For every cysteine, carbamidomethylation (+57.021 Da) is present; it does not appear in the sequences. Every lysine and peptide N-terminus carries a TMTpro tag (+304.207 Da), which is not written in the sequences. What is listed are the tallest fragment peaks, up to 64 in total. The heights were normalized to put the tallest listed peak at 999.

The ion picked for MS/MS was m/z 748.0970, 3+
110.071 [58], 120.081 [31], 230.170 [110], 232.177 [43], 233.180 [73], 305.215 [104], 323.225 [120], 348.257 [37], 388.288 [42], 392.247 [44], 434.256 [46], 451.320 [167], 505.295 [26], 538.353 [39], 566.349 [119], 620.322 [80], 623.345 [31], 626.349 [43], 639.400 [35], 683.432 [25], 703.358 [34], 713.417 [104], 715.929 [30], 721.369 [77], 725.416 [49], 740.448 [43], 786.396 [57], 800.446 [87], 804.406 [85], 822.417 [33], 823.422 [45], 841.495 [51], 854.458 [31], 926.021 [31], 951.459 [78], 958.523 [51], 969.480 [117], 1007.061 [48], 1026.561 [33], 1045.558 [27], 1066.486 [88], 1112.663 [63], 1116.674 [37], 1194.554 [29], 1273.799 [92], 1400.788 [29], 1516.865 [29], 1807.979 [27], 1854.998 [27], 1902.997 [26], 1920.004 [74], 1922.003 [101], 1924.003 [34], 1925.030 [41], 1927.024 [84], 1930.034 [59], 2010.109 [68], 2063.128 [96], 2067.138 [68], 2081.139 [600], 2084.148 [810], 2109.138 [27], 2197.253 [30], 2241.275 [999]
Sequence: SSFVEDKTTTSK - 0.99
Mods: only the fixed ones
Calculated mass: 2241.2674 Da
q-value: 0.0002
Measured neutral mass: 2241.269 Da
Fragment assignments:
110.071 [58] <none>, 120.081 [31] <immonium F>, 230.170 [110] <none>, 232.177 [43] <none>, 233.180 [73] <none>, 305.215 [104] <intact tag>, 323.225 [120] <none>, 348.257 [37] <none>, 388.288 [42] <none>, 392.247 [44] <b1>, 434.256 [46] <none>, 451.320 [167] <y1>, 505.295 [26] <none>, 538.353 [39] <y2>, 566.349 [119] <none>, 620.322 [80] <none>, 623.345 [31] <none>, 626.349 [43] <b3>, 639.400 [35] <y3>, 683.432 [25] <none>, 703.358 [34] <none>, 713.417 [104] <none>, 715.929 [30] <none>, 721.369 [77] <none>, 725.416 [49] <b4>, 740.448 [43] <y4>, 786.396 [57] <none>, 800.446 [87] <none>, 804.406 [85] <none>, 822.417 [33] <none>, 823.422 [45] <none>, 841.495 [51] <y5>, 854.458 [31] <b5>, 926.021 [31] <y11++>, 951.459 [78] <none>, 958.523 [51] <none>, 969.480 [117] <b6>, 1007.061 [48] <none>, 1026.561 [33] <none>, 1045.558 [27] <none>, 1066.486 [88] <none>, 1112.663 [63] <none>, 1116.674 [37] <none>, 1194.554 [29] <none>, 1273.799 [92] <y6>, 1400.788 [29] <none>, 1516.865 [29] <none>, 1807.979 [27] <none>, 1854.998 [27] <none>, 1902.997 [26] <none>, 1920.004 [74] <none>, 1922.003 [101] <none>, 1924.003 [34] <none>, 1925.030 [41] <none>, 1927.024 [84] <none>, 1930.034 [59] <none>, 2010.109 [68] <none>, 2063.128 [96] <none>, 2067.138 [68] <none>, 2081.139 [600] <none>, 2084.148 [810] <none>, 2109.138 [27] <none>, 2197.253 [30] <none>, 2241.275 [999] <none>

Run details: Derived from Rattus norvegicus. Conditions of this sample: material: hippocampus; time: aged (70 weeks old at start); tmt mix: ethanol gavage and water gavage rats; fraction: 7. Cleavage enzyme: trypsin. The mass spectrometer used for acquisition was Q Exactive HF.